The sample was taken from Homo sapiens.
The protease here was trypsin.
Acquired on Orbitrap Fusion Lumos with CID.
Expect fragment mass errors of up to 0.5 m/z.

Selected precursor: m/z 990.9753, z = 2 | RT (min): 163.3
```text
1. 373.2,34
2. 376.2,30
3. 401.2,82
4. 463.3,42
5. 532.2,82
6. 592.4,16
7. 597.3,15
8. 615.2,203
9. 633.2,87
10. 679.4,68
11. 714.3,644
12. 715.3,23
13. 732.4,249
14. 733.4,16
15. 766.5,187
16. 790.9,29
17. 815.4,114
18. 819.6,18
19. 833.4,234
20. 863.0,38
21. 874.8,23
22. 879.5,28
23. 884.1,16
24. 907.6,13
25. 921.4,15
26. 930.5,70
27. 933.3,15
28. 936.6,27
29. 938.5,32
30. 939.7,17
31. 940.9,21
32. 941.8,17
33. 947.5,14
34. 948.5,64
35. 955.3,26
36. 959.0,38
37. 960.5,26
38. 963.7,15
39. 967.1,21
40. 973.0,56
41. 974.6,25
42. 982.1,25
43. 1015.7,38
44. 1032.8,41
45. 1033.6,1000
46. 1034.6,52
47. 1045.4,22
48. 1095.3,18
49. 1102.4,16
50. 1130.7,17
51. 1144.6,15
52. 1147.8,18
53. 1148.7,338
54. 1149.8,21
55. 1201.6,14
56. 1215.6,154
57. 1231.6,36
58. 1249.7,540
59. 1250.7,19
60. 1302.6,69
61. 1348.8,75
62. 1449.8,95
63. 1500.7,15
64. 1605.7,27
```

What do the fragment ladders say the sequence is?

The precursor at m/z 990.9753 with charge 2+ has a neutral mass of 1979.936 Da.

Starting from water plus a proton (19.018), the y series reads from the C-terminus:
y1 376.2: +357.2 = K(+229.16)
y2 463.3: +87.1 = S
y3 592.4: +129.1 = E
y4 679.4: +87.0 = S
y5 766.5: +87.1 = S
y6 879.5: +113.0 = L/I
y7 936.6: +57.1 = G
y8 1033.6: +97.0 = P
y9 1148.7: +115.1 = D
y10 1249.7: +101.0 = T
y11 1348.8: +99.1 = V
y12 1449.8: +101.0 = T
Between the last y ion and the whole peptide (MH+): 531.1 = a gap, not read here

b fragments, read from the N-terminus, starting with one proton (1.007):
b? 401.2: +400.2 = a gap, not read here
b? 532.2: +131.0 = M
b? 633.2: +101.0 = T
b? 732.4: +99.2 = V
b? 833.4: +101.0 = T
b? 948.5: +115.1 = D
b? 1045.4: +96.9 = P
b? 1215.6: +170.2 = possibly A + V, or G + L/I
b? 1302.6: +87.0 = S
b? 1605.7: +303.1 = possibly F + R, or M(+15.99) + R
Remainder from the last b ion to MH+ minus water: 357.2 = K(+229.16)

Sequence with mass gaps: <400.2>MTVTDPGLSSESK(+229.16). Read L as L or I.

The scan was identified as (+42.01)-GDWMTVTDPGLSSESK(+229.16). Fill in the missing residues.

(+42.01)-GDW weighs 400.138, for the gap of 400.2.
Its calculated mass is 1979.935 Da, and the precursor gives 1979.936.

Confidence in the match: 99%
Explained peaks:
1033.6,y8
714.3,b6-H2O
1249.7,y10
1148.7,y9
732.4,b6
833.4,b7
615.2,b5-H2O
766.5,y5
1215.6,b11
815.4,b7-H2O
1449.8,y12
633.2,b5
532.2,b4
401.2,b3
1348.8,y11
930.5,b8-H2O
1302.6,b12
679.4,y4
948.5,b8
1034.6,y8 isotope
463.3,y2
1015.7,y8-H2O
1231.6,y10-H2O
373.2,a3
376.2,y1
790.9,y13++
879.5,y6
936.6,y7
1605.7,b15
982.1,p-H2O++
1045.4,b9
1149.8,y9 isotope
1250.7,y10 isotope
733.4,b6 isotope
592.4,y3
1500.7,b14-H2O